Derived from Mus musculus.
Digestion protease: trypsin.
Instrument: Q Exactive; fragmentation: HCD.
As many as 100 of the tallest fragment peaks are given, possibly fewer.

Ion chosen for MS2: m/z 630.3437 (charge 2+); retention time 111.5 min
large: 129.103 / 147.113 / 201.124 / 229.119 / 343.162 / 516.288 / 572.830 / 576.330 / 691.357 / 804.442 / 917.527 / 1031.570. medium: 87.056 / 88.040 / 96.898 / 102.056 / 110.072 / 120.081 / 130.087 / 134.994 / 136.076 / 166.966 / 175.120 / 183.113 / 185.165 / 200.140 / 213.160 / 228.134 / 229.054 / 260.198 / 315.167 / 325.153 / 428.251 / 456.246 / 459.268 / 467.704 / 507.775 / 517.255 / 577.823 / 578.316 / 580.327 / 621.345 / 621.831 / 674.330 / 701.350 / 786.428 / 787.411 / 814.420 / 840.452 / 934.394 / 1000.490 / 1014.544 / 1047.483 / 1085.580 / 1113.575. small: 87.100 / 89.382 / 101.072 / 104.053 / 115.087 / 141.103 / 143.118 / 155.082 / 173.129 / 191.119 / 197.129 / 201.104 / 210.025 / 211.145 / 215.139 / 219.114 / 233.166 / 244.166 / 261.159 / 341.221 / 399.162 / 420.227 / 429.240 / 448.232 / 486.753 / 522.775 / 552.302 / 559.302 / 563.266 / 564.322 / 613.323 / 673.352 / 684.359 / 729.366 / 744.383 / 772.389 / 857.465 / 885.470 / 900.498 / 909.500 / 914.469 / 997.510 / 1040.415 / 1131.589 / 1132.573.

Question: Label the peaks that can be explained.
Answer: 147.113 = y1, 260.198 = y2, 420.227 = y3, 576.330 = y4, 691.357 = y5, 804.442 = y6, 917.527 = y7, 459.268 = y7(2+), 1031.570 = y8, 516.288 = y8(2+), 572.830 = y9(2+), 229.119 = b2, 343.162 = b3, 456.246 = b4, 684.359 = b6, 840.452 = b7, 1000.490 = b8, 1113.575 = b9, 129.103 = y1-H2O, 130.087 = y1-NH3, 559.302 = y4-NH3, 673.352 = y5-H2O, 674.330 = y5-NH3, 786.428 = y6-H2O, 787.411 = y6-NH3, 900.498 = y7-NH3, 1014.544 = y8-NH3, 507.775 = y8-NH3(2+), 564.322 = y9-NH3(2+), 325.153 = b3-H2O, 552.302 = b5-NH3, 88.040 = a1, 201.124 = a2, 315.167 = a3, 428.251 = a4, 1085.580 = a9, 621.345 = p-H2O(2+), 621.831 = p-NH3(2+), 200.140 = int(LN-CO), 228.134 = int(LN), 341.221 = int(LNL), 87.056 = N immonium

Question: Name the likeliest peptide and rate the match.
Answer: DLNLLDRC[Carbamidomethyl]IK
Probability correct: 99%

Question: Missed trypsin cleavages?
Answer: 1 found, after R7.

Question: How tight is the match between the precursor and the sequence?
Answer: With a calculated m/z of 630.3425, the error comes to +2.0 ppm.